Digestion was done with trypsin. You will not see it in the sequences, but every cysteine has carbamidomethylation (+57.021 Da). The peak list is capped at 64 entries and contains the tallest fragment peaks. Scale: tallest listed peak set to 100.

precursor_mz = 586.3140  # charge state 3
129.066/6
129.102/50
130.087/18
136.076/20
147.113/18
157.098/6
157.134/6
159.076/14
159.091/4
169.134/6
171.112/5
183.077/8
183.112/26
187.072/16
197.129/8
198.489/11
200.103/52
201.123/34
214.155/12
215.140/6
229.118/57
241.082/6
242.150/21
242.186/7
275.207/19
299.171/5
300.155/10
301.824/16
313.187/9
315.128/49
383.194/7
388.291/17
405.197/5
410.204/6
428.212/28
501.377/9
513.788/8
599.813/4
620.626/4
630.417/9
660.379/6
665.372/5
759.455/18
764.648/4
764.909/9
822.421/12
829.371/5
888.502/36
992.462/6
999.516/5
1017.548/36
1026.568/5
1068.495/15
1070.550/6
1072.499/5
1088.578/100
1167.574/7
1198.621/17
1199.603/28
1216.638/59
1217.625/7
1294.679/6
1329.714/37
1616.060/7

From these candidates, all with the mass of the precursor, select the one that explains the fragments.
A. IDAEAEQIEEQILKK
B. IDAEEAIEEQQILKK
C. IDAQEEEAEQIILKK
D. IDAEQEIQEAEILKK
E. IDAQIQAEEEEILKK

Option E. Matching b and y ions: 8 for A, 8 for B, 11 for C, 9 for D and 17 for E.

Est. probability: 99%
Fragment ions:
y9: 1088.578
y10: 1216.638
b2: 229.118
int AQ: 200.103
y1-H2O: 129.102
int DAQ: 315.128
y11: 1329.714
y7: 888.502
y8: 1017.548
a2: 201.123
b4: 428.212
y10-NH3: 1199.603
int QI: 242.150
y2: 275.207
y6: 759.455
y1-NH3: 130.087
y1: 147.113
y10-H2O: 1198.621
y3: 388.291
int DA: 187.072
int DA-CO: 159.076
y14++: 822.421
int QI-CO: 214.155
b3: 300.155
int AQI: 313.187
y4: 501.377
y5: 630.417
y13++: 764.909
int LK: 242.186
b4-H2O: 410.204
y11++: 665.372
y10-H2O++: 599.813